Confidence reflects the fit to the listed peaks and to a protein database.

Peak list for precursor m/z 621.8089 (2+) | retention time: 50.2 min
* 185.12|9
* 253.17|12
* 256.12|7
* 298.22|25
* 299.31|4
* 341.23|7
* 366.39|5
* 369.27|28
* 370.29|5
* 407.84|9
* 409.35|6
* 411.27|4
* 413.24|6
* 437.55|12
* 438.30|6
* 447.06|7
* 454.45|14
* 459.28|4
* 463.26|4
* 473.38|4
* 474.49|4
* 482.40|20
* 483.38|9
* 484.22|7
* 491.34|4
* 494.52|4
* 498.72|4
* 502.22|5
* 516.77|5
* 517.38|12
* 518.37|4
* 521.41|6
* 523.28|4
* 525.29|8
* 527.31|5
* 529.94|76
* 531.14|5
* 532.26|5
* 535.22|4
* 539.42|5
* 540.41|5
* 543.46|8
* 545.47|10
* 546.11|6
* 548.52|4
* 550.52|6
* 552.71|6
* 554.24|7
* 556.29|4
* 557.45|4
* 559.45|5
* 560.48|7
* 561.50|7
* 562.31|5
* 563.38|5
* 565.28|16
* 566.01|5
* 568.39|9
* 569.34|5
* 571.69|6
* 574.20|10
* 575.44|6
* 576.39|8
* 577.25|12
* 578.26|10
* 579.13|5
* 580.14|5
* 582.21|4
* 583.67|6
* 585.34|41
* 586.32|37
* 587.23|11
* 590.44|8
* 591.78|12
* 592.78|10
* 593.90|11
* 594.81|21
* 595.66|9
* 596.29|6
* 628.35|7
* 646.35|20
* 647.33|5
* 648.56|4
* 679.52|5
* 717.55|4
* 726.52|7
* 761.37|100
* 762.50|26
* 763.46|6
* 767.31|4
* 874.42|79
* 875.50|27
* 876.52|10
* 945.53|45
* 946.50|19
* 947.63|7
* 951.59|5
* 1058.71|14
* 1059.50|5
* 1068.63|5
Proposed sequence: LALALDEY[+79.9663]VR (confident, 99%)
Cleavages seen: 8 of 9 | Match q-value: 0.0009 | Organism: Homo sapiens
Peak annotations: y3 (517.38), y4 (646.35), y5 (761.37), y6 (874.42), y7 (945.53), y8 (1058.71), y8++ (529.94), y9++ (565.28), b2 (185.12), b3 (298.22), b4 (369.27), b5 (482.40), b7 (726.52), b9 (1068.63), y4-H2O (628.35), b8-H2O (951.59), a5 (454.45), b4 13C (370.29), y3 13C (518.37), y4 13C (647.33), y5 13C (762.50), y6 13C (875.50), y7 13C (946.50)

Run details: The sample comes from Homo sapiens. The study identifies direct substrates of the tyrosine phosphatase SHP2 (PTPN11) by combining three phosphoproteomic experiments in SHP2-knockout HEK293 cells re-expressing wild-type or substrate-trapping (C459S/D425A) SHP2 after EGF stimulation. The experiments are pull-down of the trapping mutant complex, global phosphotyrosine profiling, and an in vitro dephosphorylation assay of vanadate-released trapped substrates. DOK1 pull-downs were used for validation. Proteolysis was carried out with trypsin. Instrument: LTQ Orbitrap Velos; fragmentation: CID. Fragment m/z values are accurate only to about 0.5.